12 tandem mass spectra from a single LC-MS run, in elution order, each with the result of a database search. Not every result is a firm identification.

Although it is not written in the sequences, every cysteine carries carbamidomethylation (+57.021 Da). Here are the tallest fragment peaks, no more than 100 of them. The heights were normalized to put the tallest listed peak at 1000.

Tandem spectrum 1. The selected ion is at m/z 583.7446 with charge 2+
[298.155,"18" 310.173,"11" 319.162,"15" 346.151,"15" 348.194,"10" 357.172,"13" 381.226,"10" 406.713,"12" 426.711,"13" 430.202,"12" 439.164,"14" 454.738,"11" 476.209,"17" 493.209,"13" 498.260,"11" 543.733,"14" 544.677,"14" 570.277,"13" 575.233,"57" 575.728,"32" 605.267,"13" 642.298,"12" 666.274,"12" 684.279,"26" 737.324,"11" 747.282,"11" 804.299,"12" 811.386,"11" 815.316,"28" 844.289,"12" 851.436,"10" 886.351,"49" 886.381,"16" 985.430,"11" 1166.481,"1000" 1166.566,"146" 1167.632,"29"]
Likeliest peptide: RDCWEGGMR 35% or none of these 65%
Fragment ions: y3-NH3 at 346.151 | precursor-NH3^2 at 575.233 | b5 at 747.282 | b6 at 804.299 | b7-NH3 at 844.289 | precursor at 1166.481

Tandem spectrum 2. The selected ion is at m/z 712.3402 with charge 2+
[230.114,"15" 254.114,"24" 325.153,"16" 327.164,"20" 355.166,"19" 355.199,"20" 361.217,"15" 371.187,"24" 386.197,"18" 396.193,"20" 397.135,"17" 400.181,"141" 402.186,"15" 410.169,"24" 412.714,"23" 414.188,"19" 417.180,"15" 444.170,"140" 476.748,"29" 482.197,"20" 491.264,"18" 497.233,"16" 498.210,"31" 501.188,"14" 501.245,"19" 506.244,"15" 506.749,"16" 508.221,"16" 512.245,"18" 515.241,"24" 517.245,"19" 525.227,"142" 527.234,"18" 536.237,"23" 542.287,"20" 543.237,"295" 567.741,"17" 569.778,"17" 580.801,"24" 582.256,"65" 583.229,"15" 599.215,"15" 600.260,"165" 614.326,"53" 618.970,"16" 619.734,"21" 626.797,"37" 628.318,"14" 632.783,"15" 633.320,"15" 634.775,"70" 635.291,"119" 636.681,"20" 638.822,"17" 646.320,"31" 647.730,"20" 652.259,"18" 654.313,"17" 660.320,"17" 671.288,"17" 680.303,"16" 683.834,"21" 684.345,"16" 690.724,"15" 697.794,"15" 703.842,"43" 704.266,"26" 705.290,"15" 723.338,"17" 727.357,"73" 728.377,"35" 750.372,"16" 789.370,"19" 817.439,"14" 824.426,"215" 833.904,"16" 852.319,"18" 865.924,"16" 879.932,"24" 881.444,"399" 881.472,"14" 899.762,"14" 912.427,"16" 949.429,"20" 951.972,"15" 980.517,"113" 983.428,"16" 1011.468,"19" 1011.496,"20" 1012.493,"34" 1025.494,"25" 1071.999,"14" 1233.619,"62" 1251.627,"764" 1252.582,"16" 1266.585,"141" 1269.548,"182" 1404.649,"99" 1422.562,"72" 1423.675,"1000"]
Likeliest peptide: no confident match

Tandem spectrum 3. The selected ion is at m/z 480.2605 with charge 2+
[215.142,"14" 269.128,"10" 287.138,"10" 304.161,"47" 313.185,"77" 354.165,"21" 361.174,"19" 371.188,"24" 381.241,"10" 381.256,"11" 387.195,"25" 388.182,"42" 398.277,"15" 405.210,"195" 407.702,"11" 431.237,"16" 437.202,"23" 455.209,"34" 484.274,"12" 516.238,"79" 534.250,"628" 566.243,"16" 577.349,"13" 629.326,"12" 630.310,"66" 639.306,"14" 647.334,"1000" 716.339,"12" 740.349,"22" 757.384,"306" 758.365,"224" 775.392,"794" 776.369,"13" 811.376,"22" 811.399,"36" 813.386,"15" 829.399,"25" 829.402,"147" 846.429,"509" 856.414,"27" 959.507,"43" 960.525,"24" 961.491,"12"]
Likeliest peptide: LAQLETER 98%
Bonds covered: 6 of 7
Fragment ions: y2 at 304.161 | b3 at 313.185 | QLE internal at 371.188 | y3-H2O at 387.195 | y3-NH3 at 388.182 | y3 at 405.210 | y4-H2O at 516.238 | y4 at 534.250 | y5-H2O at 629.326 | y5-NH3 at 630.310 | y5 at 647.334 | y6-H2O at 757.384 | y6-NH3 at 758.365 | y6 at 775.392 | y7-NH3 at 829.402 | y7 at 846.429 | precursor at 959.507

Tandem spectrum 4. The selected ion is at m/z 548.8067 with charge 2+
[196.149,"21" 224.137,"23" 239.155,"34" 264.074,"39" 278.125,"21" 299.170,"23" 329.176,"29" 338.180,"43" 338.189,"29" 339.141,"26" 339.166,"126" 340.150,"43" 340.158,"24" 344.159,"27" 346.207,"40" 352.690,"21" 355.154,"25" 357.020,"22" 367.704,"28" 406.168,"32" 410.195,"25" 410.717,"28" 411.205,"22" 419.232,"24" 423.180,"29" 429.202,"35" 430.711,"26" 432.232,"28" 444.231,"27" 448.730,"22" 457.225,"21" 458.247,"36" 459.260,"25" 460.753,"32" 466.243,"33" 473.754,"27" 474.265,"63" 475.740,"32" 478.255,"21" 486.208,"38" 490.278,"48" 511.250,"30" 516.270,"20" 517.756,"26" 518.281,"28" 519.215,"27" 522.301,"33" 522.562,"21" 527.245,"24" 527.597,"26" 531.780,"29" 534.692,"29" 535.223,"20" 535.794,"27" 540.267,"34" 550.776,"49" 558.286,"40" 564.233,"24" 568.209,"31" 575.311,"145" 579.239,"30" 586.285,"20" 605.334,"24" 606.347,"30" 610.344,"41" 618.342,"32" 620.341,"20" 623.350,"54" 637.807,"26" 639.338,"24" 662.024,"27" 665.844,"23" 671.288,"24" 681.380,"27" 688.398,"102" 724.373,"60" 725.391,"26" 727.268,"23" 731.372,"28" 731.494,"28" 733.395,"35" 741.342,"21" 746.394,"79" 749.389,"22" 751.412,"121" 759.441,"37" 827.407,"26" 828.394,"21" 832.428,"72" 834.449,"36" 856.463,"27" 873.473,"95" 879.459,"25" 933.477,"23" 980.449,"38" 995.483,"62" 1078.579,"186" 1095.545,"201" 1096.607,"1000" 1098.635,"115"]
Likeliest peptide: unidentified

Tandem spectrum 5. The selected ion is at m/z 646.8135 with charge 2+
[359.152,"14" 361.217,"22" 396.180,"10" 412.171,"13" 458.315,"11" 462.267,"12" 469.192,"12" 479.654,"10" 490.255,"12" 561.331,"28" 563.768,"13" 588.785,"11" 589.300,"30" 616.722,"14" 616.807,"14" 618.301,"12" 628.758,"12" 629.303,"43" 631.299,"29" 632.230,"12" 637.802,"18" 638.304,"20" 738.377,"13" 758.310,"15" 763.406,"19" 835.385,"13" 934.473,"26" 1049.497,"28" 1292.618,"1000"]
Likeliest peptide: none found

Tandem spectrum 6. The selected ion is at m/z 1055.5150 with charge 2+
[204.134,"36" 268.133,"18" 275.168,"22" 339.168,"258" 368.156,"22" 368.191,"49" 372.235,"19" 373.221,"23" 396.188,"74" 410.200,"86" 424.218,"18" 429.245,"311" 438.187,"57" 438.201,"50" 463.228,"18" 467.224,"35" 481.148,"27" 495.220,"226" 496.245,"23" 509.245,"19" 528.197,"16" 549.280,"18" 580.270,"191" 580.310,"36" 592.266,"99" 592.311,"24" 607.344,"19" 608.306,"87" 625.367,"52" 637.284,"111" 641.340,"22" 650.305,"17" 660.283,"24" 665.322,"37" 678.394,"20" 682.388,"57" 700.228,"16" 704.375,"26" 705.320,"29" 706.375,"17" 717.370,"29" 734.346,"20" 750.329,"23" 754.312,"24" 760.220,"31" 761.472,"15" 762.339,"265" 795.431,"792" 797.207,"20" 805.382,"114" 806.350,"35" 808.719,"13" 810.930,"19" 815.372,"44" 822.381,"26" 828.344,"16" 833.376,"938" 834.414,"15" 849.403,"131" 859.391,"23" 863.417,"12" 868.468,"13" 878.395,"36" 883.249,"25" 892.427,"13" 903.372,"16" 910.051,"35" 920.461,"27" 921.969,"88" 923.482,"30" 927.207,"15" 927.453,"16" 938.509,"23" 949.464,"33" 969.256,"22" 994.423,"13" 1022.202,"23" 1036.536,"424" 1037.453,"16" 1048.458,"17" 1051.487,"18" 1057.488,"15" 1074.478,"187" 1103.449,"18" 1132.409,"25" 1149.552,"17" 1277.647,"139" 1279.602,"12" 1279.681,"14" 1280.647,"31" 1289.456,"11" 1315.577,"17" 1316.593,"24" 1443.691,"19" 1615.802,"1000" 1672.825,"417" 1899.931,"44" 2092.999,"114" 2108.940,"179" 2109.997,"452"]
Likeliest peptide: not identified

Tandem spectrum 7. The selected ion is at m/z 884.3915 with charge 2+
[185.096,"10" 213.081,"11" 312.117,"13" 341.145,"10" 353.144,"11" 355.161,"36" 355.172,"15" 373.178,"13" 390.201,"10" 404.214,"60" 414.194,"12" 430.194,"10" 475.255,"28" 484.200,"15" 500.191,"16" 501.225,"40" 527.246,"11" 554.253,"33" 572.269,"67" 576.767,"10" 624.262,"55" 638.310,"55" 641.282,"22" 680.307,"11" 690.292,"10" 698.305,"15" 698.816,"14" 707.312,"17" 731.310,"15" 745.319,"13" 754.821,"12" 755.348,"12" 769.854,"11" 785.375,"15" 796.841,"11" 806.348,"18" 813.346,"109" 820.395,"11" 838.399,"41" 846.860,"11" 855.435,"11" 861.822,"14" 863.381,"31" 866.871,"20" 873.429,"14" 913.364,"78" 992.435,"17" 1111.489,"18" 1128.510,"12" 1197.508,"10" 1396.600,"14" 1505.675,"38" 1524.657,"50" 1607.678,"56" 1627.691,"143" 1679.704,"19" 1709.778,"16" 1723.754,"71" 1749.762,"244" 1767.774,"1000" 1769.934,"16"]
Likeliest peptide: not identified

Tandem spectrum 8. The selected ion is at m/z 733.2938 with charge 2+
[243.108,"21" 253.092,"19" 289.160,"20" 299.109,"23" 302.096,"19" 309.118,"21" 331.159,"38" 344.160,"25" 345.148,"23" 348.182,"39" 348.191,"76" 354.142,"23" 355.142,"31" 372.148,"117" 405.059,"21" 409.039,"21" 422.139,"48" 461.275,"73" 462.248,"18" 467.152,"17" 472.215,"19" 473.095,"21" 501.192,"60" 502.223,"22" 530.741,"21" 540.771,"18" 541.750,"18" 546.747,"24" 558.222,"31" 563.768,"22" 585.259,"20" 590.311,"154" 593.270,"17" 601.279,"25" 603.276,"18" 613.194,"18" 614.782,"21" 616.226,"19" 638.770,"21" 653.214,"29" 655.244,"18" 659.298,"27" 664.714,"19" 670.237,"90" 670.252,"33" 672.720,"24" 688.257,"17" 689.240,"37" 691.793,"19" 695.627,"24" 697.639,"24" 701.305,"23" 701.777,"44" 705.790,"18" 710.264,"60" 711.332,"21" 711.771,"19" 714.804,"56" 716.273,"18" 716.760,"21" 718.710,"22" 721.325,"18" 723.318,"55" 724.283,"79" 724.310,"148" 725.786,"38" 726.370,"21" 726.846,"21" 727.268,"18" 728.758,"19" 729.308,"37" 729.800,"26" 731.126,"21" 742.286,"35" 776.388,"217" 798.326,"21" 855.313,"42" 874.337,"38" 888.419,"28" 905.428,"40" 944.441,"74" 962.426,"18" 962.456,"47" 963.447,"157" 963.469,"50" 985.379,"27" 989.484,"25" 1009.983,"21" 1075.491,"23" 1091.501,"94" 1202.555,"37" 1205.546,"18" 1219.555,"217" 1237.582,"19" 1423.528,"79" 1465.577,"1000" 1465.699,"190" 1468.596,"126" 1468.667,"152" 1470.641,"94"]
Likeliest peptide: unknown
Several fragments fit a peptide of similar m/z: ENQEGEWEINSK/2 at m/z 731.82, with b3 at 372.148 | y4 at 461.275 | b4 at 501.192 | y5 at 590.311 | y8 at 962.456 | y9 at 1091.501 | y10 at 1219.555

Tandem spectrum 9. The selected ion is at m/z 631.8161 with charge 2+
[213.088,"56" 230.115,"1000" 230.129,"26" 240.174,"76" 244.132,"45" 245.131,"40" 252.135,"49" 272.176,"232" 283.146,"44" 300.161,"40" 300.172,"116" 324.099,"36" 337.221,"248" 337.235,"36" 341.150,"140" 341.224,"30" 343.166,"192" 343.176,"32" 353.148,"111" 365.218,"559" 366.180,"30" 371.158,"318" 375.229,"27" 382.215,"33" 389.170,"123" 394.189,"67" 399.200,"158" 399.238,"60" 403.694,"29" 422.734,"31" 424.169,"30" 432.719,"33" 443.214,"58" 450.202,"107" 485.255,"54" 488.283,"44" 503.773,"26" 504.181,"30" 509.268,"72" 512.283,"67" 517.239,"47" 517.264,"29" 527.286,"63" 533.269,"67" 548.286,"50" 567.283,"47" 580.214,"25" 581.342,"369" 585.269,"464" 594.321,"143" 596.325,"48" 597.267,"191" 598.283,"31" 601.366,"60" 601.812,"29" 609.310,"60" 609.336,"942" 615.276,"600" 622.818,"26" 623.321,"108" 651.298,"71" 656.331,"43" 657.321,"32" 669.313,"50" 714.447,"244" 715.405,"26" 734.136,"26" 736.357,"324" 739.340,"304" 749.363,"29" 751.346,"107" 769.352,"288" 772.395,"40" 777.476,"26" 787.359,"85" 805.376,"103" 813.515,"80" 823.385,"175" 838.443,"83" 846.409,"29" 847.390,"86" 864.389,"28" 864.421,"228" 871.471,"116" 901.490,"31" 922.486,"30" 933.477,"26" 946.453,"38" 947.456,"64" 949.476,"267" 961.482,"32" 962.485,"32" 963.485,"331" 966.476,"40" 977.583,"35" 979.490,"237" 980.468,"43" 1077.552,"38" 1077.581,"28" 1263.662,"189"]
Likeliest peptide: unidentified

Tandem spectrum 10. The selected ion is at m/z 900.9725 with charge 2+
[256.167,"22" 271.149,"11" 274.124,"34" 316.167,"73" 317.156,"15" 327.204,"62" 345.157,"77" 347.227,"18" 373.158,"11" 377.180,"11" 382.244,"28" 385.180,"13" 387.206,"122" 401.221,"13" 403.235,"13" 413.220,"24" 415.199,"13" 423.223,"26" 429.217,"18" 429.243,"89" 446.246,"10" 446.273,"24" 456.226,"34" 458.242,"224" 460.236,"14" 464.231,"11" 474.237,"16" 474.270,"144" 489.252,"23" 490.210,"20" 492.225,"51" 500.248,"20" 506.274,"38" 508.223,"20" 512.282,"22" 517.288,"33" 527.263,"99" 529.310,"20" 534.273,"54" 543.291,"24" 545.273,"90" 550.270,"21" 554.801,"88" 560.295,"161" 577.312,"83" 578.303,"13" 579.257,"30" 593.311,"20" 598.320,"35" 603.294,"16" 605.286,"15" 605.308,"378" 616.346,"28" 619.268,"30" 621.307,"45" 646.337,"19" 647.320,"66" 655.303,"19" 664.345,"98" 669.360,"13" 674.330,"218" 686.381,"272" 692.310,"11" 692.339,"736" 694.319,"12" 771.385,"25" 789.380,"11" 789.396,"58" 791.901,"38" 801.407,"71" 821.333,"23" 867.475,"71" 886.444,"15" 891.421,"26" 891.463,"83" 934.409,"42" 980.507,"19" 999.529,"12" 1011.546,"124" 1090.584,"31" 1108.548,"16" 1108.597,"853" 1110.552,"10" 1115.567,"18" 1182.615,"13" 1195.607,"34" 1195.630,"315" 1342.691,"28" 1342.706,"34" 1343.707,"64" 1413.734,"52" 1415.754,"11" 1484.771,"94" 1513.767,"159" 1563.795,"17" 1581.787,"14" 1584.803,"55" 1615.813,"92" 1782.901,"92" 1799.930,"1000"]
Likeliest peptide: not identified
Several fragments fit a peptide of similar m/z: LAMAAFSPPLDPAGNTVK/2 at m/z 900.46, with b3 at 316.167 | y3 at 347.227 | b4 at 387.206 | b5 at 458.242 | b6 at 605.308 | y7 at 686.381 | b7 at 692.339 | b8 at 789.396 | y8 at 801.407 | b9 at 886.444 | b10 at 999.529 | y10 at 1011.546 | y11 at 1108.597 | y12 at 1195.630 | y13 at 1342.706 | y14 at 1413.734 | y15 at 1484.771 | y16 at 1615.813

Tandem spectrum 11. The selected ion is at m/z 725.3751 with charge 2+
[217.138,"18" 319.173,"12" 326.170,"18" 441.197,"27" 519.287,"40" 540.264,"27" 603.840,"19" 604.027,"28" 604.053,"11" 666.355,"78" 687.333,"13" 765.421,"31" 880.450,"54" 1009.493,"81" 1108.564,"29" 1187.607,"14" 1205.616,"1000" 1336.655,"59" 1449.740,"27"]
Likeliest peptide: unidentified

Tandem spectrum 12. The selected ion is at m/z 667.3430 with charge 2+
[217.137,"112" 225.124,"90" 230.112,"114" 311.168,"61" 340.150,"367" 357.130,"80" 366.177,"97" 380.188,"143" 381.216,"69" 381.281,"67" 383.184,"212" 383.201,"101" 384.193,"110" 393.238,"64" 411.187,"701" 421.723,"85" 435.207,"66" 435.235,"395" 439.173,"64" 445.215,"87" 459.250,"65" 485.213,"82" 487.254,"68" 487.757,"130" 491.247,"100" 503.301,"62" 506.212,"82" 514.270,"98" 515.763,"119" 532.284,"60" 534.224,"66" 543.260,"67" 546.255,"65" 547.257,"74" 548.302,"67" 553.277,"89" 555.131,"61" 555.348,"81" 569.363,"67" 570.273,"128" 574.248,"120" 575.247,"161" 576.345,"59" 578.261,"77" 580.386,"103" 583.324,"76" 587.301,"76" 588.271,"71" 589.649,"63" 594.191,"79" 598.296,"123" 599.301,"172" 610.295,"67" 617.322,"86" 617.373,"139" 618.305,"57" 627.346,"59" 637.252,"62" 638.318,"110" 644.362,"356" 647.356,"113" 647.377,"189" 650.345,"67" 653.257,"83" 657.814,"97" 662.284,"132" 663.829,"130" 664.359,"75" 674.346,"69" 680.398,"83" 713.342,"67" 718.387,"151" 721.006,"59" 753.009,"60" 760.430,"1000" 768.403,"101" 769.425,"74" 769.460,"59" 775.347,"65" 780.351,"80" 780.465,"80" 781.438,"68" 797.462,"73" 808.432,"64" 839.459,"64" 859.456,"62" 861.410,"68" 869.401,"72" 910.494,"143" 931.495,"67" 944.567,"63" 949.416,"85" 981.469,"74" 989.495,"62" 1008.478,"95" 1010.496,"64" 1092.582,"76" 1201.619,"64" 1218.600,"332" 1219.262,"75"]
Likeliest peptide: unknown

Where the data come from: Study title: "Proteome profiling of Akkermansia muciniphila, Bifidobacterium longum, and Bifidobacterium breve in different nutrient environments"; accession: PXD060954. Origin (species): Akkermansia muciniphila ATCC BAA-835. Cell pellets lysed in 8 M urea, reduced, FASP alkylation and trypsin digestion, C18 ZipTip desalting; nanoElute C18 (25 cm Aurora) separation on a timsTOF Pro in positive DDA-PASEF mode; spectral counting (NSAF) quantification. Sample conditions: strain: ATCC BAA-835; treatment: monoculture; medium: BHI base medium; material: cell pellet; time: 24 h. The peptides result from digestion with trypsin. Measured on timsTOF Pro.